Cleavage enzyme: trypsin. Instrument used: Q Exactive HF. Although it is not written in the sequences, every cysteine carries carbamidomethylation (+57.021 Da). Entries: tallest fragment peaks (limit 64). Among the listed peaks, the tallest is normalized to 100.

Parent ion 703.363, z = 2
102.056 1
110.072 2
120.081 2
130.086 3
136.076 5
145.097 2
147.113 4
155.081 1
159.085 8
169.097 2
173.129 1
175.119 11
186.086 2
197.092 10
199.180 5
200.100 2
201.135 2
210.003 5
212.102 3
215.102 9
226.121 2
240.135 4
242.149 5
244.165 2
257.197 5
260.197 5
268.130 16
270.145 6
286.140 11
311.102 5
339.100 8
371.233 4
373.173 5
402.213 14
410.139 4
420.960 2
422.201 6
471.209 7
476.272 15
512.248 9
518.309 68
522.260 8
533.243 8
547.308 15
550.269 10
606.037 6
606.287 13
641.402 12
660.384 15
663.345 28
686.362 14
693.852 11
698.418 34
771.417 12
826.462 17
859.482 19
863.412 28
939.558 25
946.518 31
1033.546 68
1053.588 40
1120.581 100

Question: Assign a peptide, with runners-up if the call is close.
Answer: (ac)-ATASSSAQLASELK
Probability: 99%

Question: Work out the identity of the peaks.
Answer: 102.056 Imm-E, 130.086 y1-NH3, 147.113 y1, 197.092 b2-H2O, 215.102 b2, 242.149 internal QL, 260.197 y2, 268.130 b3-H2O, 286.140 b3, 371.233 y3-H2O, 373.173 b4, 476.272 y4, 547.308 y5, 660.384 y6, 771.417 y7-NH3, 859.482 y8, 946.518 y9, 1033.546 y10, 1120.581 y11